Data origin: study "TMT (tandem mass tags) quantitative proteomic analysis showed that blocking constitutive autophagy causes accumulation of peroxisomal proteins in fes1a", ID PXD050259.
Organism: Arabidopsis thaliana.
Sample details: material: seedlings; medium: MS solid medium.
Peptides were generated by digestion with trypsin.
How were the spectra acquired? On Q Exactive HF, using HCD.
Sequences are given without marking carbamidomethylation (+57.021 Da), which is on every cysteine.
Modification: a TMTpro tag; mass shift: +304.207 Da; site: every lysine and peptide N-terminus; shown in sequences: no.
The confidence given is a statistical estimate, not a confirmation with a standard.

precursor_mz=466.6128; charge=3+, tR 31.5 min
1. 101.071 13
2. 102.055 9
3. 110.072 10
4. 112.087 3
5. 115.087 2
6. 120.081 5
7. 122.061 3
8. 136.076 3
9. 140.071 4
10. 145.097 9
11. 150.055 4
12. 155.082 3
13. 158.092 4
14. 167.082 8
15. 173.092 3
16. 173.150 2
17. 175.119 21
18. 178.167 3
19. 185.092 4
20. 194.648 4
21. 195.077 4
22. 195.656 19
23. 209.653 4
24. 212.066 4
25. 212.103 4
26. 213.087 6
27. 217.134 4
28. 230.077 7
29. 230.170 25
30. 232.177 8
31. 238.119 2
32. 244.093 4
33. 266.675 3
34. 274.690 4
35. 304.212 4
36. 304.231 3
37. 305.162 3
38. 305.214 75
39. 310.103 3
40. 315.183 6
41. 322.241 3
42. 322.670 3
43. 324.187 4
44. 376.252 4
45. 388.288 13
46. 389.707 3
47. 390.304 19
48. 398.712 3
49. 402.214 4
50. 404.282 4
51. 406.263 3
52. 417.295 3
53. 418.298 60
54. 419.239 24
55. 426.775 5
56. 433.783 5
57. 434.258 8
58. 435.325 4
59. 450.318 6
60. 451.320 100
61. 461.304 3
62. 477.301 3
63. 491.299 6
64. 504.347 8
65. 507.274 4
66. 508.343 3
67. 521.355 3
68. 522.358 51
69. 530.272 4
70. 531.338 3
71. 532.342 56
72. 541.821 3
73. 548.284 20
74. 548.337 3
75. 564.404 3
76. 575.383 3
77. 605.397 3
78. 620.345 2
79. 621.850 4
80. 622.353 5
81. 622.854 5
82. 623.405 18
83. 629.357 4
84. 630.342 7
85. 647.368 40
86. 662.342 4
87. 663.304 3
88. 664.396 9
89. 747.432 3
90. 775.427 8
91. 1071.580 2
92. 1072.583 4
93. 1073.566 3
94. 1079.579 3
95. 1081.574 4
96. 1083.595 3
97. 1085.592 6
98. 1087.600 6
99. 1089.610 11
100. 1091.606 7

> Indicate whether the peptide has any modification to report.
No modification to report.

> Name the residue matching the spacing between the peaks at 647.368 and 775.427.
The separation is 128.059, consistent with glutamine (Q) at residue mass 128.059.

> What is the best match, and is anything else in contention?
LNDQTAK
Posterior probability: 0.99

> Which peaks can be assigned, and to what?
451.320: y1
305.214: tag ion
418.298: b1
532.342: b2
522.358: y2
647.368: b3
390.304: a1
623.405: y3
101.071: imm. Q
145.097: int TA-CO
504.347: a2
775.427: b4
230.077: int ND
630.342: b3-NH3
244.093: int DQ
629.357: b3-H2O
747.432: a4
155.082: int TA-H2O
173.092: int TA
605.397: y3-H2O

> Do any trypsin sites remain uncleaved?
There are none.